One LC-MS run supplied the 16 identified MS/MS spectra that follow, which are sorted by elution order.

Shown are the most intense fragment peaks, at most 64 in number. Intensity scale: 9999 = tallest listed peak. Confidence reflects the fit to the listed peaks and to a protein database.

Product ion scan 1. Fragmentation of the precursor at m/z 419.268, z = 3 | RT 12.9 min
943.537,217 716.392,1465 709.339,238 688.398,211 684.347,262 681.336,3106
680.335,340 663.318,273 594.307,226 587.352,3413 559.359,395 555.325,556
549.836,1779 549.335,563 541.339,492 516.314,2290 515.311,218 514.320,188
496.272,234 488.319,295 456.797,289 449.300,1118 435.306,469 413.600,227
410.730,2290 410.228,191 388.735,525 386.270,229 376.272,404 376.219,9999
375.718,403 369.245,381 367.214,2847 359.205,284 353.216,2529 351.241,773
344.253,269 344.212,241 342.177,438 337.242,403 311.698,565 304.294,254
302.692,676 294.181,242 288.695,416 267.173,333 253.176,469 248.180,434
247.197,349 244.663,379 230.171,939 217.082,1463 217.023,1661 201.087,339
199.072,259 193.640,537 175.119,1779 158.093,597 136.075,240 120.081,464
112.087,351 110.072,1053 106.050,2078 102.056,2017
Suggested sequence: (+229.16)-NK(+229.16)PVPSR - 0.90
Formula: C50[13C]8H100N14[15N]2O14; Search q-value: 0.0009; Precursor neutral mass: 1254.782 Da
Ion assignments:
imm(R-NH3)	112.087
y1-NH3	158.093
y1	175.119
intact tag	230.171
y3-NH3	342.177
b1	344.212
b2^2	351.241
y3	359.205
prec-NH3^3	413.600
b4^2	449.300
y6^2	456.797
b6^2	541.339
y5	555.325

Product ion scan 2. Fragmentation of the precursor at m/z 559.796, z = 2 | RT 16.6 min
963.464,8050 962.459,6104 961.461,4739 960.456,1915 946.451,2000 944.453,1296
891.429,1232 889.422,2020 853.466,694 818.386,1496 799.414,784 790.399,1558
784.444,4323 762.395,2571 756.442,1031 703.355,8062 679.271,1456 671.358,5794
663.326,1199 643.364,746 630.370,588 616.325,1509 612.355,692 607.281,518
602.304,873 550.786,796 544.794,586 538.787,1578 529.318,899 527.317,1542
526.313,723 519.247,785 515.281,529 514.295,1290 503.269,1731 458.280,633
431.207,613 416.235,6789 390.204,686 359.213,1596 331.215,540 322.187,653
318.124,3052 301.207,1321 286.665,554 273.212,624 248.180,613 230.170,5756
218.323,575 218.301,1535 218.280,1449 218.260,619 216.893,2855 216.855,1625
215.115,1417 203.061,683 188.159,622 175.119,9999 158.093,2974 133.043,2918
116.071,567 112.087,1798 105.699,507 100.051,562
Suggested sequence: (+229.16)-ADSPALC(+57.02)R - 0.99
Formula: C43[13C]4H80N13[15N]O15S; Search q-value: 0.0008; Precursor neutral mass: 1117.577 Da
Ion assignments:
imm(R-NH3)	112.087
imm(C(cam))	133.043
y1-NH3	158.093
y1	175.119
intact tag	230.170
a1	273.212
b1	301.207
y2-NH3	318.124
b2	416.235
y3-NH3	431.207
b3	503.269
prec-H2O^2	550.786
y5	616.325
a5	643.364
b5	671.358
y6	703.355
a6	756.442
b6	784.444
y7	818.386

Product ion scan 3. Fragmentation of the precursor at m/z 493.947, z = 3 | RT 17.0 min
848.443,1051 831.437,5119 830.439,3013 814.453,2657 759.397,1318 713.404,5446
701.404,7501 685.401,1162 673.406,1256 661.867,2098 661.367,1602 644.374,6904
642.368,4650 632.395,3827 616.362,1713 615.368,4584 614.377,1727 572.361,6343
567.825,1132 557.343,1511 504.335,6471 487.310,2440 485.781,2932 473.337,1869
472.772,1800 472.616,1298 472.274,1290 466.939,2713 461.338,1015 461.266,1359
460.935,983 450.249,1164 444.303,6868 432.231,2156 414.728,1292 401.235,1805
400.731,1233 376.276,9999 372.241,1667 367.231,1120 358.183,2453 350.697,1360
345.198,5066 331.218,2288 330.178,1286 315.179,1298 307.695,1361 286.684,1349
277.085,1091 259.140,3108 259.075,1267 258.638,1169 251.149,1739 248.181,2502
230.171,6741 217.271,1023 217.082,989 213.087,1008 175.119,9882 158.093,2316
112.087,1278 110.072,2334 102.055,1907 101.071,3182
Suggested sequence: (+229.16)-TIQEM(+15.99)QQK(+229.16) - 0.99
Formula: C57[13C]8H112N14[15N]2O20S; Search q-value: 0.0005; Precursor neutral mass: 1478.819 Da
Ion assignments:
imm(Q)	101.071
imm(E)	102.055
intact tag	230.171
b1	331.218
y1	376.276
b2	444.303
prec-CH4SO^3	472.616
y2-NH3	487.310
y2	504.335
b3	572.361
y3-NH3	615.368
y3	632.395
a4	673.406
b4	701.404
b5	848.443

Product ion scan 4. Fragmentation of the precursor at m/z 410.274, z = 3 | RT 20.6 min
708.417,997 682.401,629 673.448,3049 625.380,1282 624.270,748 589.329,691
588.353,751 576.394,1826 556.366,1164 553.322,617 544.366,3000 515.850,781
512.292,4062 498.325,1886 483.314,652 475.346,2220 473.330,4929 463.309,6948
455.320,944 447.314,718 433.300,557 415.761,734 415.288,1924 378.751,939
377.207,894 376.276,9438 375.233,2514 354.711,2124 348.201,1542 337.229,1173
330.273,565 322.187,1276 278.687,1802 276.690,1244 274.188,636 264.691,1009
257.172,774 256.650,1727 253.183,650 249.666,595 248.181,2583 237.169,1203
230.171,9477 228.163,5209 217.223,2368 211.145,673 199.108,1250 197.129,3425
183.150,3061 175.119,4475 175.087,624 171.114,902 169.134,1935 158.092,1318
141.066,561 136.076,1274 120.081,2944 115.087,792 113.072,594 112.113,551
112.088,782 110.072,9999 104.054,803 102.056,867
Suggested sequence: (+229.16)-QVVPISK(+229.16) - 0.90
Formula: C51[13C]8H103N11[15N]2O14; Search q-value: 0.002; Precursor neutral mass: 1227.800 Da
Ion assignments:
intact tag	230.171
y4^2	337.229
y1	376.276
y2	463.309
b3	556.366
y3	576.394
y4	673.448

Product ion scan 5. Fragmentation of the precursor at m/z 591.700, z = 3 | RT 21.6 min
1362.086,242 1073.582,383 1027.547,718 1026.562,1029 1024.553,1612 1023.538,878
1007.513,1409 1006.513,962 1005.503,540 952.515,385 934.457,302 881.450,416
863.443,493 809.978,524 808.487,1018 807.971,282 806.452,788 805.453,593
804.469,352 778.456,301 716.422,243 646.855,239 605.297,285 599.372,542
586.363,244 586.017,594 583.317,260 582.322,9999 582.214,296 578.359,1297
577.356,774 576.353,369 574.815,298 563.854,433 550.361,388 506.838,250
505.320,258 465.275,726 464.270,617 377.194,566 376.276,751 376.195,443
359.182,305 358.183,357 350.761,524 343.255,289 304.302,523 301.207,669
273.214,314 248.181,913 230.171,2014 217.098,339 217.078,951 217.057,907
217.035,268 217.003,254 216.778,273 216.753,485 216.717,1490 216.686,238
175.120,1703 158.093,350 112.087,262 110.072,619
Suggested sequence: (+229.16)-LK(+229.16)PSQNAAEK(+229.16) - 0.90
Formula: C70[13C]12H140N17[15N]3O22; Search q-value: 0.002; Precursor neutral mass: 1772.078 Da
Ion assignments:
intact tag	230.171
b1	343.255
b2^2	350.761
y1	376.276
y2	505.320
b5^2	506.838
b6^2	563.854
y3	576.353
b7^2	599.372
y8	1073.582

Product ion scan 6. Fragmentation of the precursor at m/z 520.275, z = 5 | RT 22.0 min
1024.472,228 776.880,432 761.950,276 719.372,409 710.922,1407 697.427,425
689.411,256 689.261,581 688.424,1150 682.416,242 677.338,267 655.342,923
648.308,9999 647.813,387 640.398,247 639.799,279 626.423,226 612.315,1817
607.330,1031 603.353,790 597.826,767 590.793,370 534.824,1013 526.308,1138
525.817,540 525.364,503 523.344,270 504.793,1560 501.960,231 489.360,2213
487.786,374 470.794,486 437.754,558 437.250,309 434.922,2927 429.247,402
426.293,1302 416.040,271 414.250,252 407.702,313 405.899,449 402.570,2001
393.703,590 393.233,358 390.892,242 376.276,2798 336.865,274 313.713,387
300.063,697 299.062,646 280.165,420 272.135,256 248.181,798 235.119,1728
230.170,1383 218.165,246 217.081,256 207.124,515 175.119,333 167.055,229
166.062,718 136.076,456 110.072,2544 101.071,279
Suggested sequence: (+229.16)-YVDSSQDRDPHQLNSHLK(+229.16) - 0.99
Formula: C106[13C]8H179N31[15N]2O36; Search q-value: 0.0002; Precursor neutral mass: 2596.339 Da
Ion assignments:
imm(Q)	101.071
imm(H)	110.072
imm(Y)	136.076
PH-CO internal	207.124
intact tag	230.170
PH internal	235.119
DR internal	272.135
y3^2	313.713
y1	376.276
b1	393.233
y8^3	402.570
y5^2	414.250
y9^3	434.922
y6^2	470.794
y2	489.360
y7-H2O^2	525.817
y7-NH3^2	526.308
y7^2	534.824
b8^2	590.793
y8^2	603.353
b3	607.330
y3	626.423
b9-NH3^2	639.799
b9^2	648.308
PHQLNS internal	677.338
b7	1024.472

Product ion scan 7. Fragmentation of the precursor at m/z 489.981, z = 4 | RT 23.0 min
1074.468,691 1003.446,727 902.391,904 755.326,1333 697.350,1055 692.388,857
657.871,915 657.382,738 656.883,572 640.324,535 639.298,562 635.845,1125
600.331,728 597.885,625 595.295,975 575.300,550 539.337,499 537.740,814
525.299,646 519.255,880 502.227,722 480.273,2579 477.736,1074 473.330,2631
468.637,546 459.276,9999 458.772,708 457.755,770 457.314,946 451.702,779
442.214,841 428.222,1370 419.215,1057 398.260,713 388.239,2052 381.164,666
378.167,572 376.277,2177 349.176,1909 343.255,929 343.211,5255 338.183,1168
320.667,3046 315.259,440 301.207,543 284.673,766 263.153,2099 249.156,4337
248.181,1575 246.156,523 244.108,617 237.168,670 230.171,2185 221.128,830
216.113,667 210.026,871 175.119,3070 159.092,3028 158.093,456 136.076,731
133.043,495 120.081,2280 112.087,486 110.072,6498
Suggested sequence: (+229.16)-ASHDGWATFC(+57.02)DHPAR - 0.99
Formula: C82[13C]4H122N25[15N]O25S; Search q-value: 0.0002; Precursor neutral mass: 1955.895 Da
Ion assignments:
imm(H)	110.072
imm(R-NH3)	112.087
imm(F)	120.081
imm(C(cam))	133.043
y1-NH3	158.093
imm(W)	159.092
y1	175.119
GW-CO internal	216.113
intact tag	230.171
GW internal	244.108
y2	246.156
b3^2	263.153
b1	301.207
b4^2	320.667
y3	343.211
b5^2	349.176
y6^2	378.167
b2	388.239
b6^2	442.214
y7^2	451.702
b7^2	477.736
y4	480.273
y8^2	502.227
b8-H2O^2	519.255
b3	525.299
y9^2	537.740
y5	595.295
b4	640.324
b5	697.350
y6	755.326
y7	902.391
y8	1003.446
y9	1074.468

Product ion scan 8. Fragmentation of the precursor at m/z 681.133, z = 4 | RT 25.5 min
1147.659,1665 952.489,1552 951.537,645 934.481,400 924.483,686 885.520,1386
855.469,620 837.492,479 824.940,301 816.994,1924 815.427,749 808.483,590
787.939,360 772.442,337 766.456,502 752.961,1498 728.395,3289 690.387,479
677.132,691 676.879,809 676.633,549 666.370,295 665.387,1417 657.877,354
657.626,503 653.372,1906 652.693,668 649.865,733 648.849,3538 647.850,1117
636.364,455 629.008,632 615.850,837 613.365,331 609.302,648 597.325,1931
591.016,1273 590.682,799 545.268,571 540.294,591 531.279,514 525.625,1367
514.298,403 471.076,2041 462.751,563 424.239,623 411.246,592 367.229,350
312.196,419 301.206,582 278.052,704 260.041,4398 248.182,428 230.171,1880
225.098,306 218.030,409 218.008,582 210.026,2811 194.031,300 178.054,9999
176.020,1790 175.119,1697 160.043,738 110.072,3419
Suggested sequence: (+229.16)-HFVDSHHQK(+229.16)PVNAIIEHVR - 0.99
Formula: C117[13C]8H195N35[15N]2O31; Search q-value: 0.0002; Precursor neutral mass: 2720.503 Da
Ion assignments:
imm(H)	110.072
y1	175.119
SH internal	225.098
intact tag	230.171
b1	367.229
y3	411.246
b2	514.298
b9^3	525.625
y4	540.294
b7^2	545.268
y13^3	590.682
y13^3 M+1	591.016
b8^2	609.302
b3	613.365
b12^3	629.008
y14^3	636.364
b13^3	652.693
y5	653.372
y15^3	665.387
prec-H2O^4	676.633
prec-NH3^4	676.879
prec-NH3^4 M+1	677.132
b14^3	690.387
b4	728.395
y11^2	752.961
y6	766.456
b9^2	787.939
y12-NH3^2	808.483
b5	815.427
y12^2	816.994
y7	837.492
y13^2	885.520
b6-H2O	934.481
y8	951.537
b6	952.489
y10	1147.659

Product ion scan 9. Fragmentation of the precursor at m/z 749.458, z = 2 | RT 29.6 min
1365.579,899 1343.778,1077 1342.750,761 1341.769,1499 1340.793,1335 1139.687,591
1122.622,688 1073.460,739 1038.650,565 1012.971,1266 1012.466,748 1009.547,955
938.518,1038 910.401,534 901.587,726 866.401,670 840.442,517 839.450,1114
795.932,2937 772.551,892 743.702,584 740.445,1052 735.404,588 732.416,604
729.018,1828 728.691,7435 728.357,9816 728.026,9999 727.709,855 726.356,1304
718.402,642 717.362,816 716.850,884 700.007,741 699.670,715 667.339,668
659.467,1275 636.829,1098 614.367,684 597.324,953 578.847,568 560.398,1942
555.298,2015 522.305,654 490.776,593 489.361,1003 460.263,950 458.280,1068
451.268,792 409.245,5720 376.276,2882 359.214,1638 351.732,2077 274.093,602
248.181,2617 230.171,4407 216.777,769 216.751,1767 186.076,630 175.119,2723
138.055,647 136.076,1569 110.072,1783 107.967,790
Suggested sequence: (+229.16)-ETHEIVALK(+229.16) - 0.90; (+229.16)-ETHEIVAIK(+229.16) - 0.10
I/L variants: identical fragment masses.
Formula: C62[13C]8H118N14[15N]2O19; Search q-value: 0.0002; Precursor neutral mass: 1496.901 Da
Ion assignments (first sequence):
imm(H)	110.072
intact tag	230.171
b1	359.214
y1	376.276
b2	460.263
y2	489.361
y3	560.398
b3	597.324
y4	659.467
b4	726.356
prec-H2O^2	740.445
y5	772.551
b5	839.450
y6	901.587
b6	938.518
b7	1009.547
y7	1038.650
b8	1122.622
y8	1139.687

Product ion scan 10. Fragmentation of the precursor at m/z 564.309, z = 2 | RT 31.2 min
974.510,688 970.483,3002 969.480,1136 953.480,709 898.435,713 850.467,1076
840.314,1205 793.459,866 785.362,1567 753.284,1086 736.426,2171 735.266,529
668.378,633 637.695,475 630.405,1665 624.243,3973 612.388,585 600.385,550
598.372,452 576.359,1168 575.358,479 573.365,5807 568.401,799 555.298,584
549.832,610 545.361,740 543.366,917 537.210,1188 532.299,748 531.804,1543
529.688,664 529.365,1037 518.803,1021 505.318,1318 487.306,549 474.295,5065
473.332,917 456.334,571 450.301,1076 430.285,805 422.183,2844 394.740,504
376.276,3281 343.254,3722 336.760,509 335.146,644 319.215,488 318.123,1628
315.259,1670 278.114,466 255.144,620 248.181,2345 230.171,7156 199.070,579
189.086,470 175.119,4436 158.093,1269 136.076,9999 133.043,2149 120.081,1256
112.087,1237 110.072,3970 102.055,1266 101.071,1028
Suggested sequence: (+229.16)-LSISYC(+57.02)R - 0.99
Formula: C46[13C]4H83N12[15N]O14S; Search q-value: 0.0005; Precursor neutral mass: 1126.603 Da
Ion assignments:
imm(R-NH3)	112.087
imm(C(cam))	133.043
imm(Y)	136.076
y1-NH3	158.093
y1	175.119
intact tag	230.171
a1	315.259
y2-NH3	318.123
y2	335.146
b1	343.254
b2	430.285
b3	543.366
prec-H2O^2	555.298
b4-H2O	612.388
b4	630.405
y6	785.362
b5	793.459
b6	953.480
Likely interfering peptide: (+229.16)-LMVYNSESDSC(+57.02)R/3 at m/z 563.93, with y3 422.183, b2 474.295, y4 537.210, b3 573.365, y5 624.243, b4 736.426, y6 753.284, y7 840.314, b5 850.467

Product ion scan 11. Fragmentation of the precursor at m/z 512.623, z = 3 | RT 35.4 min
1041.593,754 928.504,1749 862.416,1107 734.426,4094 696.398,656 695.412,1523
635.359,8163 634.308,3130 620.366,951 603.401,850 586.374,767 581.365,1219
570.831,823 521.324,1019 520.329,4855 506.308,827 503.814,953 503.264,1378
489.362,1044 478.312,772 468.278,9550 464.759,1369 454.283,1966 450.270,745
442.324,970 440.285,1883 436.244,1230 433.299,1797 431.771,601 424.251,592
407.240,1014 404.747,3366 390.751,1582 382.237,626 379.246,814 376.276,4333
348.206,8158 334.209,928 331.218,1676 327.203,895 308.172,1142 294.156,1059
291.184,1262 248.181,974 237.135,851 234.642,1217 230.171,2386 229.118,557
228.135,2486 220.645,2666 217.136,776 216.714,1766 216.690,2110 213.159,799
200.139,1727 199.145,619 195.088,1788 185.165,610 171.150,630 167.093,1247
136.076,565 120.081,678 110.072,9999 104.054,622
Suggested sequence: (+229.16)-EGSMIDANLK(+229.16) - 0.90
Formula: C60[13C]8H116N14[15N]2O21S; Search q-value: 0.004; Precursor neutral mass: 1534.847 Da
Ion assignments:
imm(M)	104.054
intact tag	230.171
a1	331.218
y1	376.276
y2	489.362
b3	503.264
y3-NH3	586.374
y3	603.401
b4	634.308
b6	862.416

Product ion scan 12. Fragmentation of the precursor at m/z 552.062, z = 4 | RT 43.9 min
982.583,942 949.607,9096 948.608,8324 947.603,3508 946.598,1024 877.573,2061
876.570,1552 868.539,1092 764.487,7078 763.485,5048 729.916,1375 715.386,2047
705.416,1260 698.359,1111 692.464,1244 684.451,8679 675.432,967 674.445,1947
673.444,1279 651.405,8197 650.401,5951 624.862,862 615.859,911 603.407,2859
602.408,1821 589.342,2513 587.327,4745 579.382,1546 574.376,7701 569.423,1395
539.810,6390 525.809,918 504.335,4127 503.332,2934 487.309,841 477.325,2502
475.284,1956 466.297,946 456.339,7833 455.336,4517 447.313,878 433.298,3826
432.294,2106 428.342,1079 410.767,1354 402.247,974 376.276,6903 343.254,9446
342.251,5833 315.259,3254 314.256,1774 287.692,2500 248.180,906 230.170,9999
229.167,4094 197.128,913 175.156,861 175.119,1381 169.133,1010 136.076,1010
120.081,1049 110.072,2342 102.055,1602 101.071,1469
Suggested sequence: (+229.16)-HVLLQEEVAELQGQVQR - 0.99
Formula: C93[13C]4H162N27[15N]O30; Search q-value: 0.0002; Precursor neutral mass: 2204.219 Da
Ion assignments:
imm(Q)	101.071
imm(E)	102.055
imm(H)	110.072
y1	175.119
intact tag	230.170
y3	402.247
b5^2	410.767
b2	466.297
b6^2	475.284
b7^2	539.810
b3	579.382
y5	587.327
b8^2	589.342
b9-H2O^2	615.859
b9^2	624.862
b4	692.464
y6-NH3	698.359
y6	715.386

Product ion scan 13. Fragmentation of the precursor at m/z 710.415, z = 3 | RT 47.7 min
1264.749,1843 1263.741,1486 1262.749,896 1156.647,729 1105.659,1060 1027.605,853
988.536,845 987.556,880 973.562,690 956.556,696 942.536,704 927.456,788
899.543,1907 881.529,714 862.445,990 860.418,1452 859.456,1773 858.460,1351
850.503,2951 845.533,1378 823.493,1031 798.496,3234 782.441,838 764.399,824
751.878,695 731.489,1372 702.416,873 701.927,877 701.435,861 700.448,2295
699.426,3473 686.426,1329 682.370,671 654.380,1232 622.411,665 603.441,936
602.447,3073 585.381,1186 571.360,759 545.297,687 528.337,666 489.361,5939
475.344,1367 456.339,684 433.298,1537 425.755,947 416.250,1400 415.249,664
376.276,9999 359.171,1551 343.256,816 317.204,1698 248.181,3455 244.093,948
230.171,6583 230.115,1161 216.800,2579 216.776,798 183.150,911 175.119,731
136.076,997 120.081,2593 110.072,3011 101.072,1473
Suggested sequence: (+229.16)-LLENVTQEQNELLK(+229.16) - 0.99
Formula: C88[13C]8H163N21[15N]2O30; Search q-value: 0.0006; Precursor neutral mass: 2128.223 Da
Ion assignments:
imm(Q)	101.072
intact tag	230.171
b1	343.256
y1	376.276
b2	456.339
y2	489.361
b3	585.381
y3	602.447
b4	699.426
y4	731.489
b5	798.496
y5	845.533
b6-H2O	881.529
b6	899.543
b7	1027.605
b8	1156.647

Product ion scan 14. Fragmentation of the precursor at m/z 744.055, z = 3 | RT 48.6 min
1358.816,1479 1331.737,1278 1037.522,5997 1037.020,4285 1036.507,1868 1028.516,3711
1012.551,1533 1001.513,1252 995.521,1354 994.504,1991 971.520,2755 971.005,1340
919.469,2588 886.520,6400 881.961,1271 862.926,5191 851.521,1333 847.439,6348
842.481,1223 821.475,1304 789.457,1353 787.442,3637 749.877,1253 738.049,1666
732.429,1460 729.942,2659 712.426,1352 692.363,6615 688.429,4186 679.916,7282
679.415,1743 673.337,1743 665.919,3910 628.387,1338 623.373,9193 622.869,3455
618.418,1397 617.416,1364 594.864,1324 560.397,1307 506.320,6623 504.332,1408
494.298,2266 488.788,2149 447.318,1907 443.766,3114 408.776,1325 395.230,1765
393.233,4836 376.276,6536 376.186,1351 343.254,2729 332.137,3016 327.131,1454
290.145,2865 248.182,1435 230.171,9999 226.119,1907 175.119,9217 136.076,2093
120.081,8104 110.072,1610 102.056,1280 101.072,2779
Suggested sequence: (+229.16)-YLPEDFMESLK(+229.16)EDR - 0.99
Formula: C94[13C]8H158N20[15N]2O31S; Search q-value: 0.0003; Precursor neutral mass: 2229.143 Da
Ion assignments:
imm(E)	102.056
imm(F)	120.081
imm(Y)	136.076
y1	175.119
intact tag	230.171
y2	290.145
b1	393.233
y6^2	488.788
b2	506.320
y9^2	692.363
prec-H2O^3	738.049
y10^2	749.877
b5	847.439
y12^2	862.926
y13^2	919.469
b12^2	971.005
b6	994.504
b13^2	1028.516

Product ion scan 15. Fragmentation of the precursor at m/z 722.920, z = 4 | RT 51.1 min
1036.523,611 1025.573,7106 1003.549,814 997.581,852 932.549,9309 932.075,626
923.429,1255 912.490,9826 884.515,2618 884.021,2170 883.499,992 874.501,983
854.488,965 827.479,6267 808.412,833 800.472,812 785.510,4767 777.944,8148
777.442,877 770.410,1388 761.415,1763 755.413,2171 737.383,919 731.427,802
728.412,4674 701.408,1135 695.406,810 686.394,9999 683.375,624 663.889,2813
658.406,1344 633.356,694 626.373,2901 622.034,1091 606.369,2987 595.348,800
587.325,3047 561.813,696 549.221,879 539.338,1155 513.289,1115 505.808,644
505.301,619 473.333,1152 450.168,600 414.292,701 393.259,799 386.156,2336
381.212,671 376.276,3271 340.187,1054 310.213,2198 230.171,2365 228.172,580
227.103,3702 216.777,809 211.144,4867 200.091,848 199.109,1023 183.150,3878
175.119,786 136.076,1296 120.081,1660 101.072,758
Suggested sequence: (+229.16)-VEEVPELPLVVEDK(+229.16)VESYK(+229.16) - 0.99
Formula: C124[13C]12H221N24[15N]3O40; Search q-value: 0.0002; Precursor neutral mass: 2887.651 Da
Ion assignments:
imm(Y)	136.076
LP-CO internal	183.150
PE-CO internal	199.109
LP internal	211.144
PE internal	227.103
intact tag	230.171
PLV internal	310.213
PEL internal	340.187
y1	376.276
y2	539.338
b3	587.325
y6^2	606.369
y12^3	622.034
y3	626.373
y7^2	663.889
b4	686.394
VEDK(+229.16) internal	701.408
y8^2	728.412
y4	755.413
y9^2	777.944
y10^2	827.479
y5	854.488
y11^2	884.021
y11^2 M+1	884.515
b6	912.490
y12^2	932.549
a7	997.581
b7	1025.573

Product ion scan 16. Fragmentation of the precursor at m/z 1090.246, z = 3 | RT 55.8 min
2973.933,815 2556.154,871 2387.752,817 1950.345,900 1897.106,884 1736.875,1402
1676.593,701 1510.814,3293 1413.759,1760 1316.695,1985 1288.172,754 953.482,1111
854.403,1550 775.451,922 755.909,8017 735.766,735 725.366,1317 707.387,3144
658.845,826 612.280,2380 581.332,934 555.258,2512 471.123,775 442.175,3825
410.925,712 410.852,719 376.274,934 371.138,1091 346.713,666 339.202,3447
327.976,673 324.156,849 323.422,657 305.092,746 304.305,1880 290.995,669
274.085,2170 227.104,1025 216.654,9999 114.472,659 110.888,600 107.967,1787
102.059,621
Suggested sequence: (+42.01)-AC(+57.02)PALGLEVLQPLQPEPPPEPAFAEAQK(+229.16) - 0.99
Formula: C146[13C]4H235N34[15N]O44S; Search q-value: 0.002; Precursor neutral mass: 3267.716 Da
Ion assignments:
PE internal	227.104
b2	274.085
PEP internal	324.156
LQP internal	339.202
b3	371.138
y1	376.274
b4	442.175
b5	555.258
PALGLE internal	581.332
b6	612.280
y10^2	658.845
y11^2	707.387
b7	725.366
y12^2	755.909
y5	775.451
b8	854.403
b9	953.482
y10	1316.695
y11	1413.759
y12	1510.814
y14	1736.875

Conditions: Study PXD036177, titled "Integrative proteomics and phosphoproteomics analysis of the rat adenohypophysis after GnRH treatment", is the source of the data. Origin (species): Rattus norvegicus. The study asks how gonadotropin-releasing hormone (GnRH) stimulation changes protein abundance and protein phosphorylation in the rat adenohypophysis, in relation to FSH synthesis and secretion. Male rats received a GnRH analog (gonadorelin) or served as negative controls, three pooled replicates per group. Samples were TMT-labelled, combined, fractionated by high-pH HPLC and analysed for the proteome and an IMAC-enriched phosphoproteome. The enzyme used for digestion was trypsin. Measured on Q Exactive HF (HCD).